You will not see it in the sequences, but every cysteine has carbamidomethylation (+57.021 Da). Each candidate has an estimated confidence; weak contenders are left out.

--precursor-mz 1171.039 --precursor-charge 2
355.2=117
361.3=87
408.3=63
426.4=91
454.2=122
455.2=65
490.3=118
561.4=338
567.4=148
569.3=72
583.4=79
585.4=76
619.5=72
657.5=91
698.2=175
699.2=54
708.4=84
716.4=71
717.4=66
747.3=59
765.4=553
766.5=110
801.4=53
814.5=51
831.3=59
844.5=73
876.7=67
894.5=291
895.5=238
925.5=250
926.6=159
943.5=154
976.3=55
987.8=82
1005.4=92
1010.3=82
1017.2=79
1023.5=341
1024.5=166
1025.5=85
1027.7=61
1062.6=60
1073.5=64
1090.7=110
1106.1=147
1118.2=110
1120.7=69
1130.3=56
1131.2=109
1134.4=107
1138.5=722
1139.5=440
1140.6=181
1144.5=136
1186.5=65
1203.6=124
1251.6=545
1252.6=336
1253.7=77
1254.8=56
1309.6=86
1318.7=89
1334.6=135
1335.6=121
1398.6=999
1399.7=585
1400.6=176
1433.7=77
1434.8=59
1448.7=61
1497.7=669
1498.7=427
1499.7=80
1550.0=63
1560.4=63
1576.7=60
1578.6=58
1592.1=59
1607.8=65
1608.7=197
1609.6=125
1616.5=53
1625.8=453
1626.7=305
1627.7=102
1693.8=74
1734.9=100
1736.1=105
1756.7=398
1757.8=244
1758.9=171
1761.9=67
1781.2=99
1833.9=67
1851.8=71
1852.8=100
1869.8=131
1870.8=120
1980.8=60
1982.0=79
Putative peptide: EGADVLMQVM[Oxidation]LDEEGFAESVR (high)
Modified residues: oxidation on M10
Elemental formula: C98H157N25O37S2
Theoretical neutral mass: 2340.0614 Da
Matched intensity: 71%
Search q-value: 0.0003
Protein match: Uncharacterized protein (TCDM_06825, V5BFQ6)
Position in protein: 155-175
Species: Trypanosoma cruzi
Residues the ladder does not order: E1-V5, S19-R21
Ion assignments: 1398.6 = y12 | 1138.5 = y10 | 1497.7 = y13 | 1399.7 = y12 isotope | 765.4 = y7 | 1251.6 = y11 | 1625.8 = y14 | 1139.5 = y10 isotope | 1498.7 = y13 isotope | 1756.7 = y15 | 1023.5 = y9 | 561.4 = y5 | 1252.6 = y11 isotope | 1626.7 = y14 isotope | 894.5 = y8 | 925.5 = b9-18 | 1757.8 = y15 isotope | 1608.7 = y14-17 | 698.2 = b7-18 | 1024.5 = y9 isotope | 926.6 = b9-18 isotope | 943.5 = b9 | 567.4 = b6-18 | 1869.8 = y16 | 1609.6 = y14-17 isotope | 1203.6 = b11 | 454.2 = b5-18 | 1870.8 = y16 isotope | 490.3 = y4 | 355.2 = b4-18 | 766.5 = y7 isotope | 1852.8 = y16-17 | 1005.4 = y9-18 | 1318.7 = b12 | 361.3 = y3 | 708.4 = y6 | 585.4 = b6 | 844.5 = b8 | 716.4 = b7 | 1120.7 = y10-18 | 1833.9 = b17-18 | 1186.5 = b11-17 | 1607.8 = y14-18 | 1073.5 = b10-17 | 1576.7 = b14 | 1980.8 = b18 | 747.3 = y7-18 | 699.2 = b7-18 isotope

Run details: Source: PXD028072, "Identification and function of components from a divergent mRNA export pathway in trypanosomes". Organism of origin: Trypanosoma cruzi Dm28c. Affinity-purified proteins were run into 4–12% NuPAGE gel, silver-stained, excised and digested in-gel with trypsin; peptides were analysed by nano LC-MS/MS on C18 with an Orbitrap (data-dependent CID). Cleaved with trypsin. Instrument: LTQ Orbitrap XL ETD. Fragment tolerance: 0.5 m/z.